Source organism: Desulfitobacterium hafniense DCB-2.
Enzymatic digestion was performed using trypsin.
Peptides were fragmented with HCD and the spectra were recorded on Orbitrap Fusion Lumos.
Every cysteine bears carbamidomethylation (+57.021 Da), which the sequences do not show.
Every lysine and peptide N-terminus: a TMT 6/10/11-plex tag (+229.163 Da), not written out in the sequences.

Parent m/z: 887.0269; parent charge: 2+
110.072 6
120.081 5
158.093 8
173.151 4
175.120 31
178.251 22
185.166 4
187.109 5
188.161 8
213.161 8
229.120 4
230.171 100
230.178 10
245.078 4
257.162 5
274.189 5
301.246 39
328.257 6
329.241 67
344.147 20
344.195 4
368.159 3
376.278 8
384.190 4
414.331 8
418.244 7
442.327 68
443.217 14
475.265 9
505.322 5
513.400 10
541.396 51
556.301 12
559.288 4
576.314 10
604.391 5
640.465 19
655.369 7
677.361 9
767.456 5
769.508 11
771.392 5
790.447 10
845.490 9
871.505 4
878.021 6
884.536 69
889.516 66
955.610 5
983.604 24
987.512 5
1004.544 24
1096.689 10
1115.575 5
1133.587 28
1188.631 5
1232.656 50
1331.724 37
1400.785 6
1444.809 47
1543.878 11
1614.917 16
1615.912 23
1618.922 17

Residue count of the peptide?
Length: 15 residues.

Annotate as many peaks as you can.
175.120: y1; 274.189: y2; 418.244: y4; 475.265: y5; 576.314: y6; 677.361: y7; 790.447: y8; 889.516: y9; 1004.544: y10; 1133.587: y11; 1232.656: y12; 1331.724: y13; 1444.809: y14; 329.241: b1; 442.327: b2; 541.396: b3; 640.465: b4; 769.508: b5; 884.536: b6; 983.604: b7; 1096.689: b8; 158.093: y1-17; 257.162: y2-17; 344.195: y3-17; 559.288: y6-17; 871.505: y9-18; 987.512: y10-17; 1115.575: y11-18; 301.246: a1; 414.331: a2; 513.400: a3; 955.610: a7; 878.021: p-18(2+); 185.166: int(LV-28); 187.109: int(SV); 213.161: int(LV); 229.120: int(VE); 245.078: int(ED); 344.147: int(VED); 443.217: int(VVED); 230.171: intact tag

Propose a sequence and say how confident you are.
VLVVEDVITTGGSVR
Match confidence: 0.99
Next best: n/a

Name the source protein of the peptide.
Orotate phosphoribosyltransferase (pyrE, B8FT06), residues 117 to 131.